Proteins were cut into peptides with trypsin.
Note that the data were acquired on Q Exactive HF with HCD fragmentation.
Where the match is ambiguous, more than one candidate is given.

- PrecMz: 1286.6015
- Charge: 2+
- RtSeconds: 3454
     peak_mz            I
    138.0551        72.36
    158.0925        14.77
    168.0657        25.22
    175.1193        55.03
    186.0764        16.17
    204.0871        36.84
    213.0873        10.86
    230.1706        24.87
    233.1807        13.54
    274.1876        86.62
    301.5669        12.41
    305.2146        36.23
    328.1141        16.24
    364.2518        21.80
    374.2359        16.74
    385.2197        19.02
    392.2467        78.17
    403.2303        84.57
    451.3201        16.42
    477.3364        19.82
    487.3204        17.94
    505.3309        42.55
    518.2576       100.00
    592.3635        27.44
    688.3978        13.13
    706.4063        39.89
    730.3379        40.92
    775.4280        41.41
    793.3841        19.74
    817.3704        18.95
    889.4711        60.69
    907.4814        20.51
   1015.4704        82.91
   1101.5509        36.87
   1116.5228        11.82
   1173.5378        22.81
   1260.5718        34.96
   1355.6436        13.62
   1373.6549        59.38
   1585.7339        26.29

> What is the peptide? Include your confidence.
{"(tmtpro)-SLSNS(ph)NPDISGTPTSPDDEVR": "90%"}

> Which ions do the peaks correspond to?
mz,ion
518.2576,y4
274.1876,y2
403.2303,y3
1015.4704,y9
392.2467,b1
889.4711,b6-H3PO4
1373.6549,y13
175.1193,y1
505.3309,b2
775.4280,b5-H3PO4
730.3379,y6
706.4063,b4
1101.5509,b8-H3PO4
305.2146,intact tag
1260.5718,y12
592.3635,b3
1585.7339,y15
1173.5378,y11
364.2518,a1
477.3364,a2
385.2197,y3-H2O
817.3704,y7
487.3204,b2-H2O
328.1141,internal PDD
158.0925,y1-NH3
1355.6436,y13-H2O
688.3978,b4-H2O
1116.5228,y10
213.0873,internal PD

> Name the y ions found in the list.
y1, y2, y3, y4, y6, y7, y9, y10, y11, y12, y13 and y15.

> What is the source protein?
Dedicator of cytokinesis protein 7 (Dock7, Q8R1A4), residues 896 to 916.

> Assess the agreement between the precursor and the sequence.
Against the calculated m/z of 1286.5904, the error is +8.6 ppm.